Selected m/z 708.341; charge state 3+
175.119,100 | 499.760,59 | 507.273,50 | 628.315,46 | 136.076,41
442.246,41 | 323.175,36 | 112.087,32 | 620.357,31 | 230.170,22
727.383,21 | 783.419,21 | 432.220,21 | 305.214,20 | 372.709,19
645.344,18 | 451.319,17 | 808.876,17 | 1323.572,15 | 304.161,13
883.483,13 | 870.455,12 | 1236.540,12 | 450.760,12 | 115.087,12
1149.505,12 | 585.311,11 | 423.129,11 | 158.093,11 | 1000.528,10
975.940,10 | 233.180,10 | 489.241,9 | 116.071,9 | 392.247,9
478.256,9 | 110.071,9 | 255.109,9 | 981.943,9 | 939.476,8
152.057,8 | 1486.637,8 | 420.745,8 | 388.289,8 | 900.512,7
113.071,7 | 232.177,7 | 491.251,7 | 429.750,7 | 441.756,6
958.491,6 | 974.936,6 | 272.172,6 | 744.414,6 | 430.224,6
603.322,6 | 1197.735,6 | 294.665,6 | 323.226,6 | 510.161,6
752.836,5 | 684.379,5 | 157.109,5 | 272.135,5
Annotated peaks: [(112.087, "immonium R-NH3"), (136.076, "immonium Y"), (157.109, "y1-H2O+"), (158.093, "y1-NH3+"), (175.119, "y1+"), (272.135, "DR internal"), (294.665, "y4++"), (304.161, "y2+"), (305.214, "tag ion"), (323.175, "y5++"), (372.709, "y6++"), (392.247, "b1+"), (423.129, "C[+47.9847]DR internal"), (432.220, "y3+"), (441.756, "y7-H2O++"), (442.246, "y7-NH3++"), (450.760, "y7++"), (499.760, "y8-NH3++"), (507.273, "b2+"), (510.161, "SC[+47.9847]DR internal"), (620.357, "b3+"), (628.315, "y5-NH3+"), (645.344, "y5+"), (727.383, "y6-NH3+"), (744.414, "y6+"), (783.419, "b4+"), (808.876, "y13++"), (870.455, "b5+"), (883.483, "y7-NH3+"), (900.512, "y7+"), (939.476, "b6-H2O+"), (1149.505, "y9-NH3+"), (1236.540, "y10-NH3+"), (1323.572, "y11-NH3+"), (1486.637, "y12-NH3+")]
Peptide matches: {"[+304.2071]-SDLYSSC[+47.9847]DRVGRQER": 0.90}
Chemical formula: C78[13C]7H140N26[15N]2O33S
Theoretical neutral mass: 2122.0034 Da
Backbone bonds with an ion: 12 of 14
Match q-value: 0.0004
Source protein: RNA binding motif protein, X-linked-like-1 (RBMXL1, Q96E39)
Residues: 332-346
Precursor neutral mass: 2122.001 Da
Stretches of unproven order: S6-D8

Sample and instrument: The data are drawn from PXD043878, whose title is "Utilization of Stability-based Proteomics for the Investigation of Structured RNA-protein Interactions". organism=Homo sapiens. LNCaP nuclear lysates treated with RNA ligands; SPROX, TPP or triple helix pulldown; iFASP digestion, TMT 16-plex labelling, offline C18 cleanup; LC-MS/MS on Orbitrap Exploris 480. Digest: trypsin. Peptides were fragmented with HCD and the spectra were recorded on Orbitrap Exploris 480.